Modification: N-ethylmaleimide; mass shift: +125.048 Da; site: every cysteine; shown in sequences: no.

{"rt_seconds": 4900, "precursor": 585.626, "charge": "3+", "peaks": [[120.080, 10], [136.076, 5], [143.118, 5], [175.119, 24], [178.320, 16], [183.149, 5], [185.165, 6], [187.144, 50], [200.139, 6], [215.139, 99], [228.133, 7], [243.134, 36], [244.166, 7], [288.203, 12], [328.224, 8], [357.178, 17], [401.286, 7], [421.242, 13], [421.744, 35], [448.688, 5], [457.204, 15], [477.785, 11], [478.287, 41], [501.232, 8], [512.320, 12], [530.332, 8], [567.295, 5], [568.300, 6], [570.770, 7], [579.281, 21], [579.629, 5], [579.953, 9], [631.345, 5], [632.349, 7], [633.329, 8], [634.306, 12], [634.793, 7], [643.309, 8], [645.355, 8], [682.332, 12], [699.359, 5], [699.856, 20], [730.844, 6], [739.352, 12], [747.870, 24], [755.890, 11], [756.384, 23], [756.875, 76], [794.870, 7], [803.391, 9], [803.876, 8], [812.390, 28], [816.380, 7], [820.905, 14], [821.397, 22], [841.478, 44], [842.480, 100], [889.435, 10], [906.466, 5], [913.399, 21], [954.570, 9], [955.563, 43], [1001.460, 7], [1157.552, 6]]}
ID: IENLQGVANFDEILR and an aluminium ion in place of three protons (+23.958 Da), position not fixed by the fragments
Probability: 90%
Observed mass: 1753.856 Da
Peak assignments: a2 = 215.139 | y13^2 = 756.875 | b2 = 243.134 | y14-18^2 = 812.390 | y1 = 175.119 | y13-18^2 = 747.870 | y14^2 = 821.397 | y10^2 = 579.281 | y7-17 = 913.399 | y12^2 = 699.856 | b3 = 357.178 | y7-17^2 = 457.204 | y4-18 = 512.320 | y2 = 288.203 | y11-18^2 = 634.306 | imm F = 120.080 | precursor-17^3 = 579.953 | y11^2 = 643.309 | y4 = 530.332 | y8^2 = 501.232 | y8 = 1001.460 | y3 = 401.286 | int. NL = 228.133 | y10-17^2 = 570.770 | y6 = 816.380 | y11-17^2 = 634.793 | int. NL-28 = 200.139 | y10 = 1157.552 | precursor-18^3 = 579.629

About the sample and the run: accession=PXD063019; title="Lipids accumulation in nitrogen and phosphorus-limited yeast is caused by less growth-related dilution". Species in the dataset: Yarrowia lipolytica and Rhodotorula toruloides. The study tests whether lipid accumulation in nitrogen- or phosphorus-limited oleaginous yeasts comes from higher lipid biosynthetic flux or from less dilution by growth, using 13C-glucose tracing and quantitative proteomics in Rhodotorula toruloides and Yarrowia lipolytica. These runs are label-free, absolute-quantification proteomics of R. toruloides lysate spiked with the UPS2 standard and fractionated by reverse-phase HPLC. Conditions of this sample: strain: IFO0880; material: cells; method: label-free data-dependent acquisition, Orbitrap Fusion Lumos. Peptides were generated by digestion with trypsin. Fragment ions were generated by HCD.